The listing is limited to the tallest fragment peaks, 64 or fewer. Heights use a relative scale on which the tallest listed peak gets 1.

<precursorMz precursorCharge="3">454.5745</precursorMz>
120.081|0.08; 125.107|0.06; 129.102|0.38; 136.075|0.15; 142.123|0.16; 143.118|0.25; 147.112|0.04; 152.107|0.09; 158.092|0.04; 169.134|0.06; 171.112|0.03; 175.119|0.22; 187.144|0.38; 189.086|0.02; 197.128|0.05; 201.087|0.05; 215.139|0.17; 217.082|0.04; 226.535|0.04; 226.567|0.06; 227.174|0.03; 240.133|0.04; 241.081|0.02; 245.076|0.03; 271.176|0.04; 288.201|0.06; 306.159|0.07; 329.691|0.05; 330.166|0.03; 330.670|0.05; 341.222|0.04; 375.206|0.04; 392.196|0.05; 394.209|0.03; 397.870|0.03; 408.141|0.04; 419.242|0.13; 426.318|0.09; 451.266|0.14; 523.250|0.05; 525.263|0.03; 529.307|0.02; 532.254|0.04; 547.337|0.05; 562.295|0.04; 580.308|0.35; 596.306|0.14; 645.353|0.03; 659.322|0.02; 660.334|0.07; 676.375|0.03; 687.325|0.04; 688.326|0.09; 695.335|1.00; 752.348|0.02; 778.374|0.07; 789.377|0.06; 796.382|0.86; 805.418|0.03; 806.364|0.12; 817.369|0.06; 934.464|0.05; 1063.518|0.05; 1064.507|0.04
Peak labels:
y1 175.119
y2 306.159
y3 419.242
y4 547.337
y5 676.375
y6 805.418
y7 934.464
y8 1063.518
y8(2+) 532.254
y9(2+) 596.306
y9(3+) 397.870
b2 171.112
y1-NH3 158.092
y5-H2O(2+) 329.691
y6-H2O(2+) 394.209
y8-H2O(2+) 523.250
a2 143.118
Sequence: GLKEEEEKLMR (high)
Modifications: none
Molecular formula: C57H100N16O20S
Monoisotopic mass: 1360.7021 Da
Precursor error: -0.3 ppm
Intensity explained: 19%
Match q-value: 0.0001
Protein: DNA polymerase III PolC-type (polC, H9UEM6)
Protein's organism: Fervidobacterium pennivorans
Order not fixed by the main ion series: G1-L2

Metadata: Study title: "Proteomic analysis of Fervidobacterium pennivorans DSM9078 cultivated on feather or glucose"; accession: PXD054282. Origin (species): Fervidobacterium pennivorans DSM 9078. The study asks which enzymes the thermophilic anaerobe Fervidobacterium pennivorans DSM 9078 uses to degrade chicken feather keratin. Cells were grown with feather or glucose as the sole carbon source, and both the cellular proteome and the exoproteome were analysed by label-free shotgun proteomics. The sample: strain: DSM 9078; genome: CP003260. Proteins were subjected to digestion with trypsin. Data were collected on Orbitrap Exploris 480.